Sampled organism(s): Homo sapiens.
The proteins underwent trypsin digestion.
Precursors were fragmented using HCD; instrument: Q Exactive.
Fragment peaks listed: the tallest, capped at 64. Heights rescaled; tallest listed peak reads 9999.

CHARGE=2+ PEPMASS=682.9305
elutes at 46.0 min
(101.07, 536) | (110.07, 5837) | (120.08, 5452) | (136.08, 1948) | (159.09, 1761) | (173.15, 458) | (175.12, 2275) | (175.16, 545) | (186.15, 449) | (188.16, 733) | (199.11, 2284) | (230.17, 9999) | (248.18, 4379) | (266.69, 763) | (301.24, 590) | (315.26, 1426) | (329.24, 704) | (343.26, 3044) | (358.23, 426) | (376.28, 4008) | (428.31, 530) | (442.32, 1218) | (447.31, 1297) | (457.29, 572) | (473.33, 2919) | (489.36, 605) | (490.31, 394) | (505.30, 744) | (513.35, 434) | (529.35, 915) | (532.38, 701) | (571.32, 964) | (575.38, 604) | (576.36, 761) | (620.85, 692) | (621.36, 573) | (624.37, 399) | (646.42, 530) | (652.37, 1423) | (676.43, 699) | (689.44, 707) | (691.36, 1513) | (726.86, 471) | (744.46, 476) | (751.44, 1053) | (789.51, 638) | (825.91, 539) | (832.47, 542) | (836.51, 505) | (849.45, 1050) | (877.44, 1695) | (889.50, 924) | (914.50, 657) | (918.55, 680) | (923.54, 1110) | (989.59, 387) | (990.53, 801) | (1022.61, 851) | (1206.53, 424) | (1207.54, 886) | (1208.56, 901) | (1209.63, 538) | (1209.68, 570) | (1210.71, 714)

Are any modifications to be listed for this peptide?
Yes, namely a TMT 6/10/11-plex tag on the N-terminus and a TMT 6/10/11-plex tag on K8.

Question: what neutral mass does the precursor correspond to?
Using (m/z − 1.00728) × 2, the mass is 1363.846 Da.

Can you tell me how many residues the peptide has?
8 residues.

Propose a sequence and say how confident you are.
[TMT6plex]-LVSFLEAK[TMT6plex], firm, 99%

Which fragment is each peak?
120.08: imm. F, 230.17: whole tag, 315.26: a1, 343.26: b1, 376.28: y1, 442.32: b2, 447.31: y2, 529.35: b3, 576.36: y3, 676.43: b4, 689.44: y4, 789.51: b5, 836.51: y5, 918.55: b6, 923.54: y6, 989.59: b7, 1022.61: y7

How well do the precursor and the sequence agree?
The calculated m/z is 682.9313, so the error is -1.2 ppm.